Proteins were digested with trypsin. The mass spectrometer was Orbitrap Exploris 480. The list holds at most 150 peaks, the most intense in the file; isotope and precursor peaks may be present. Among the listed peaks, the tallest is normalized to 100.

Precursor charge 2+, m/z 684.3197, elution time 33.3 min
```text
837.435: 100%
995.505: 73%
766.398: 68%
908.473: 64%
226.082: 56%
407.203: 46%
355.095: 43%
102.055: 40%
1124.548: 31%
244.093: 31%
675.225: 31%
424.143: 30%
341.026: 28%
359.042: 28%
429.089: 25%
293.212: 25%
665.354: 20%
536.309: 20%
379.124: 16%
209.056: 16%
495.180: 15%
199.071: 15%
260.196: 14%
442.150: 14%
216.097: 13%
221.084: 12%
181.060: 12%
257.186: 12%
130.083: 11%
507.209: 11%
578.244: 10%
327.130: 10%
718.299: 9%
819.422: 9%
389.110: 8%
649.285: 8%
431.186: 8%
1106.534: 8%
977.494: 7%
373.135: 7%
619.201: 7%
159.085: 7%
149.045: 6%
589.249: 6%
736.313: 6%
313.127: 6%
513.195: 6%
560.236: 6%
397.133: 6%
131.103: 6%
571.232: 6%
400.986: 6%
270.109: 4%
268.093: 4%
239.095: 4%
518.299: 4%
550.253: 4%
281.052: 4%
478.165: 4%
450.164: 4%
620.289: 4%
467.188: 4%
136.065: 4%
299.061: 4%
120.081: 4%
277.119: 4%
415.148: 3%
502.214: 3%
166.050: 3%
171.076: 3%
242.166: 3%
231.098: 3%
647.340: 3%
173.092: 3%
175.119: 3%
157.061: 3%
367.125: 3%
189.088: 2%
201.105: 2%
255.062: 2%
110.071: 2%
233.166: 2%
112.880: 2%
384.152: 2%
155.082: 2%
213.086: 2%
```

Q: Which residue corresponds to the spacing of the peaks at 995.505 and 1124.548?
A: The two peaks differ by 129.043; this matches glutamate (E), residue mass 129.043.

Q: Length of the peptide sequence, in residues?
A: Residues: 12.

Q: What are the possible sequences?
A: ENESAATEEFIK - near certain

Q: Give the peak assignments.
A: 102.055 is a1, 120.081 is immonium F, 155.082 is internal AT-H2O, 173.092 is internal AT, 213.086 is internal TE-H2O, 216.097 is a2, 226.082 is b2-H2O, 231.098 is internal TE, 244.093 is b2, 260.196 is y2, 277.119 is internal EF, 373.135 is b3, 507.209 is internal TEEF, 513.195 is b5-H2O, 518.299 is y4-H2O, 536.309 is y4, 647.340 is y5-H2O, 665.354 is y5, 766.398 is y6, 819.422 is y7-H2O, 837.435 is y7, 908.473 is y8, 977.494 is y9-H2O, 995.505 is y9, 1106.534 is y10-H2O, 1124.548 is y10

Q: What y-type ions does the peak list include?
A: y2, y4, y5, y6, y7, y8, y9 and y10.

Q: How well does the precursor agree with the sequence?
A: Theory gives m/z 684.3199; the error is then -0.3 ppm.

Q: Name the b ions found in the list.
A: b2 and b3.